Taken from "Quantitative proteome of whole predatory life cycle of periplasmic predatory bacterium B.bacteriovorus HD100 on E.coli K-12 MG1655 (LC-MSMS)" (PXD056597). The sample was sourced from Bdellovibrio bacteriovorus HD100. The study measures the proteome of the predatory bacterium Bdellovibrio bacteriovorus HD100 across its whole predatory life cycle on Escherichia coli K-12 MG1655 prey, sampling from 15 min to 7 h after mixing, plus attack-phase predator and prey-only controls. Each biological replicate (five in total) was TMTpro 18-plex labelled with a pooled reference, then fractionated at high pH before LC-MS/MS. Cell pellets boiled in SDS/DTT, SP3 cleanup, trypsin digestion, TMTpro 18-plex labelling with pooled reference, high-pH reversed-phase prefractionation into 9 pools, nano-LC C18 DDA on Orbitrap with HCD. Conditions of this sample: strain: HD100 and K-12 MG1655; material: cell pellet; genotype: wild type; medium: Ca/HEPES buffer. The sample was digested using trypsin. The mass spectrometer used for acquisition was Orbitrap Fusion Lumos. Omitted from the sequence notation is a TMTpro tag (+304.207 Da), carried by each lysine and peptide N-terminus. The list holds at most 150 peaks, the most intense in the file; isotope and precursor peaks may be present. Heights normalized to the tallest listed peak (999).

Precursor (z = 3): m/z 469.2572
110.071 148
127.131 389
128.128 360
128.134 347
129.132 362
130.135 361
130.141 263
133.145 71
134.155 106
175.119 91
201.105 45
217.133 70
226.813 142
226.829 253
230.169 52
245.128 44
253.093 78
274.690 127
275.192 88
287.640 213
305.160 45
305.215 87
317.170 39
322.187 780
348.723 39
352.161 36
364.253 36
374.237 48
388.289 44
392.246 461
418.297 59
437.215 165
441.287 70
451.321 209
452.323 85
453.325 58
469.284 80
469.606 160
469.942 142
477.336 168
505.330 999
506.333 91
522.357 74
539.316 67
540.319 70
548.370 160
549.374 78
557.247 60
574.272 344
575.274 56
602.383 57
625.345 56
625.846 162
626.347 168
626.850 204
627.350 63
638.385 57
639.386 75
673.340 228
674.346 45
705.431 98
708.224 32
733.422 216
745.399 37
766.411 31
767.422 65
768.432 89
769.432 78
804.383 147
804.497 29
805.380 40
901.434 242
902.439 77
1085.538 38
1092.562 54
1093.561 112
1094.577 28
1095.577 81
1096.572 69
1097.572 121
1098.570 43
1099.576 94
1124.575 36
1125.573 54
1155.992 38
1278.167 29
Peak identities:
110.07	imm H
127.13	reporter ion
128.13	reporter ion
128.13	reporter ion
129.13	reporter ion
130.14	reporter ion
130.14	reporter ion
133.15	reporter ion
134.16	reporter ion
175.12	y1
253.09	int(HD)
287.64	y4²⁺
305.16	y2-NH3
305.22	intact tag
322.19	y2
352.16	int(VHD)
364.25	a1
392.25	b1
437.22	y3
477.34	a2
505.33	b2
506.33	b2+i
557.25	y4-NH3
574.27	y4
575.27	y4+i
602.38	b3
673.34	y5
674.35	y5+i
705.43	a4
733.42	b4
804.38	y6
805.38	y6+i
901.43	y7
902.44	y7+i
Best hit: SLPMVHDFR
Reliability: 0.99
PTMs: only the fixed ones; Theoretical neutral mass: 1404.7508 Da; Share of listed intensity explained: 63%; Bond coverage: 8 of 8; Source protein: EcxA zinc-binding domain-containing protein (Bd3137, Q6MIL8); Protein positions: 657-665